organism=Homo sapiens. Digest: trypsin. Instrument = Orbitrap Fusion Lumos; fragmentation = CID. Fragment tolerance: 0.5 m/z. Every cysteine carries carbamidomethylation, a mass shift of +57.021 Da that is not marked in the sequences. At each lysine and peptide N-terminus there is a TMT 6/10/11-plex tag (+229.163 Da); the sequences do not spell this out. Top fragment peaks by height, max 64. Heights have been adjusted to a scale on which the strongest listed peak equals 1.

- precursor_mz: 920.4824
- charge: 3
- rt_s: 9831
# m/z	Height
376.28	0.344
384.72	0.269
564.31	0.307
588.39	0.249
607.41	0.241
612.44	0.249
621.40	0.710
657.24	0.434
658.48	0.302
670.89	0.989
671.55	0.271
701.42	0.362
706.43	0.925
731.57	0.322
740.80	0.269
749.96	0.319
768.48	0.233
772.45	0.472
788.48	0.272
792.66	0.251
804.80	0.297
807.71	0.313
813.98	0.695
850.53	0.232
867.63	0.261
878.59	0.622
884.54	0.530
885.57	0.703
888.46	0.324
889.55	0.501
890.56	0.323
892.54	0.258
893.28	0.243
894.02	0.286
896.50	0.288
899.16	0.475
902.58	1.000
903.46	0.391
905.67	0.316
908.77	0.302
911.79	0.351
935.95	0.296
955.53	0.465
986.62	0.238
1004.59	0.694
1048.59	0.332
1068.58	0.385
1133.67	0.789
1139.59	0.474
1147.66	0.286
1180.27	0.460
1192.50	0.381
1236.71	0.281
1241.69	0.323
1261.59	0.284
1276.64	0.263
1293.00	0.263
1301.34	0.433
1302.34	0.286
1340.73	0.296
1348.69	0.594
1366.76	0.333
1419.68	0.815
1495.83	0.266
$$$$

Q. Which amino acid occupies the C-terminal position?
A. That is arginine (R).

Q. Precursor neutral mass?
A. Neutral mass: 2758.425 Da; formula: (m/z − 1.00728) × 3.

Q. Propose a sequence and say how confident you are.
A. RPLGDSLSWVASQEDTNCILLR [99%]

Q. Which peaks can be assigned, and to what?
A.
384.72,b5²⁺
621.40,b9²⁺
670.89,b10²⁺
706.43,b11²⁺
749.96,b12²⁺
768.48,b5
788.48,y6
813.98,b13²⁺
878.59,b14²⁺
889.55,y7
890.56,y7 isotope
896.50,y15²⁺
935.95,b15²⁺
986.62,b16²⁺ or y8-H2O
1004.59,y8
1133.67,y9
1180.27,b19²⁺
1236.71,b20²⁺
1241.69,b9
1261.59,y10
1340.73,b10
1348.69,y11
1419.68,y12

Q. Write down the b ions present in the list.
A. b5, b9, b10, b11, b12, b13, b14, b15, b19 and b20.